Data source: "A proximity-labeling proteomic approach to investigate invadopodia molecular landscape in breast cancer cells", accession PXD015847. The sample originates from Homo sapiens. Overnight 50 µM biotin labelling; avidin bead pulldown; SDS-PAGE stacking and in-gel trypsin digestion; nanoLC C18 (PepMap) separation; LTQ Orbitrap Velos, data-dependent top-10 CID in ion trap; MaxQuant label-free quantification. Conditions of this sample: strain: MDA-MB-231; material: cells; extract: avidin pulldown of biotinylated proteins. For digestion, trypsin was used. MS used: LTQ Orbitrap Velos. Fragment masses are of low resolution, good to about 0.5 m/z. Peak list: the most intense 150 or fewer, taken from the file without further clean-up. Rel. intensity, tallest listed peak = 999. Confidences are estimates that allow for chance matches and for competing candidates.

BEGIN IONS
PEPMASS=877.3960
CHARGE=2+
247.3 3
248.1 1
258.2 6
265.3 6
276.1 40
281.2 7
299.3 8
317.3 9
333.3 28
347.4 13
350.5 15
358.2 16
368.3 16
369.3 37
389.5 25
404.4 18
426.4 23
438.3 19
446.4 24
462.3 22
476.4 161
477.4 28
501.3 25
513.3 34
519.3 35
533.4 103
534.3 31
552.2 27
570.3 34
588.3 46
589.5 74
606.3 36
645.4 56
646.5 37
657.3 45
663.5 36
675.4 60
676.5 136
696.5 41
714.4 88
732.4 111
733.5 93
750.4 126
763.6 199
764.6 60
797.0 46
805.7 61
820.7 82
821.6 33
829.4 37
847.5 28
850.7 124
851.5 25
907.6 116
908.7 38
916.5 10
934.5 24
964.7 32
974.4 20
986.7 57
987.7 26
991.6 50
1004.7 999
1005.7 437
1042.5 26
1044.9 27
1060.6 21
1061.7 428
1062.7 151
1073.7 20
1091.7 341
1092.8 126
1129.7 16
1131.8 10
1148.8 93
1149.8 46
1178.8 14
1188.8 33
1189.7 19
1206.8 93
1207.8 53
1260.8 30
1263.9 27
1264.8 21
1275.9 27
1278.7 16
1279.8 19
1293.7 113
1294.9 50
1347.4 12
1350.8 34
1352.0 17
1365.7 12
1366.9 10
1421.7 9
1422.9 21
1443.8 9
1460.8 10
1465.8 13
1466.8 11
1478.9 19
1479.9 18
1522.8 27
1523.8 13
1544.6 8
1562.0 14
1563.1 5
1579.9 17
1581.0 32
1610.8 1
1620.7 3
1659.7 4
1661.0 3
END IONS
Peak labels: y3 389.5, y4 476.4, y4 13C 477.4, y5 589.5, b7-H2O 645.4, b7 663.5, y6 676.5, b8-H2O 732.4, b8 750.4, y7 763.6, y7 13C 764.6, b9-H2O 829.4, b9 847.5, y8 850.7, y8 13C 851.5, y9 907.6, y9 13C 908.7, y10-H2O 986.7, b11 991.6, y10 1004.7, y10 13C 1005.7, b12-H2O 1060.6, y11-H2O 1073.7, y11 1091.7, y11 13C 1092.8, y12-H2O 1188.8, y12 1206.8, y12 13C 1207.8, b14-H2O 1260.8, y13-H2O 1275.9, b14 1278.7, y13 1293.7, y13 13C 1294.9, y15 1522.8, y15 13C 1523.8
Possible sequences:
* GSSGD[Carbamidomethyl]SDSPGSSSLSLTR	low
* [Carbamidomethyl]-GSSGDSDSPGSSSLSLTR	very low
* GSSGDSD[Carbamidomethyl]SPGSSSLSLTR	very low
These differ only in where the modification sits.
Measured neutral mass: 1752.777 Da